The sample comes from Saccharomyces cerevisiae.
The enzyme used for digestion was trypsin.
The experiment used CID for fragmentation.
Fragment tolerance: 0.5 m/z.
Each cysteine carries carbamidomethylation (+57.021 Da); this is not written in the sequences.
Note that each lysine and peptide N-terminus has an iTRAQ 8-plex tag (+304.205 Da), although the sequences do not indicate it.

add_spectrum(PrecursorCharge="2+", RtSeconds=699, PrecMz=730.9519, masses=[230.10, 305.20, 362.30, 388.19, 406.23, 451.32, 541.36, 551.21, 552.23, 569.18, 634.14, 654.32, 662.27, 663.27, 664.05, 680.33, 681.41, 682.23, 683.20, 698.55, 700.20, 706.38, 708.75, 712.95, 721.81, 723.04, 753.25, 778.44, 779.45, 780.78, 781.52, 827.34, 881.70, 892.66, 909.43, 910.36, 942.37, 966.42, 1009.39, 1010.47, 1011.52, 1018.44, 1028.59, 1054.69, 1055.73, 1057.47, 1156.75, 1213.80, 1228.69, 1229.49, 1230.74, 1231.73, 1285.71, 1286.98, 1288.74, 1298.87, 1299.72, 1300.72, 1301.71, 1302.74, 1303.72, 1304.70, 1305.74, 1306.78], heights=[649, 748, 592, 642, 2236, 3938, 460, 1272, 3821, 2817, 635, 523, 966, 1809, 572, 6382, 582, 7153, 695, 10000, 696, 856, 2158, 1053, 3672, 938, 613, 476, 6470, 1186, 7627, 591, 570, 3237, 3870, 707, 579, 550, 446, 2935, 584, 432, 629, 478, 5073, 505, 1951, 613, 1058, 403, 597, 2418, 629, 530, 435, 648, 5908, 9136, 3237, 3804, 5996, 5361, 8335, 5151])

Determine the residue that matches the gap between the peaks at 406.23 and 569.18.
With a residue mass of 163.06, tyrosine (Y) matches the gap of 162.95.

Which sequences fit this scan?
  TYLVQTK, 99%

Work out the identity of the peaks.
y(1) (451.32); y(2) (552.23); y(3) (680.33); y(4) (779.45); y(5) (892.66); y(6) (1055.73); b(1) (406.23); b(2) (569.18); b(3) (682.23); b(4) (781.52); b(5) (909.43); b(6) (1010.47); y(3)-H2O (662.27); y(3)-NH3 (663.27); b(2)-H2O (551.21); a(2) (541.36); a(3) (654.32); parent-H2O²⁺ (721.81); y(3) M+1 (681.41); b(3) M+1 (683.20); b(5) M+1 (910.36); b(6) M+1 (1011.52)

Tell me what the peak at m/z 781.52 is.
The ion b(4) accounts for m/z 781.52: the first 4 residues (TYLV), charge 1+.

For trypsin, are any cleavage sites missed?
Zero.